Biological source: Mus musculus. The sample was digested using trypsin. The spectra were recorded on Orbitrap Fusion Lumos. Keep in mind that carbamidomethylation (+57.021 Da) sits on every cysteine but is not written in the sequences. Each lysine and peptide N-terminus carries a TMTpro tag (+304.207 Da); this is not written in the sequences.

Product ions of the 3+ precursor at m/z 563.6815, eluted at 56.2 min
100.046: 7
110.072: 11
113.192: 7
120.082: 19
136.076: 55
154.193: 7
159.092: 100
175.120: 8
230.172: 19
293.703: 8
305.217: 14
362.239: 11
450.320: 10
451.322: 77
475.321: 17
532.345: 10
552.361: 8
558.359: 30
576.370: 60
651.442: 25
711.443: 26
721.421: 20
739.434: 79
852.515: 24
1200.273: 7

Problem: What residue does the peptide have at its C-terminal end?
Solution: Lysine, symbol K.

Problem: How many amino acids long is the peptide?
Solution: 9 residues in total.

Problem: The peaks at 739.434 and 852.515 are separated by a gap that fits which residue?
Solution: Gap of 113.081 observed, consistent with residue mass 113.084 for leucine or isoleucine (L/I).

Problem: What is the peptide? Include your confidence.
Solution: {"GLTYLWSLK": 0.99}

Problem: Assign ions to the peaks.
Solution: {"y1": 451.322, "y3": 651.442, "b1": 362.239, "b2": 475.321, "b3": 576.370, "b4": 739.434, "b5": 852.515, "b3-H2O": 558.359, "b4-H2O": 721.421, "a4": 711.443, "imm. Y": 136.076, "imm. W": 159.092, "intact tag": 305.217}

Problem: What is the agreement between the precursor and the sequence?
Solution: Against the calculated m/z of 563.6792, the error is +4.0 ppm.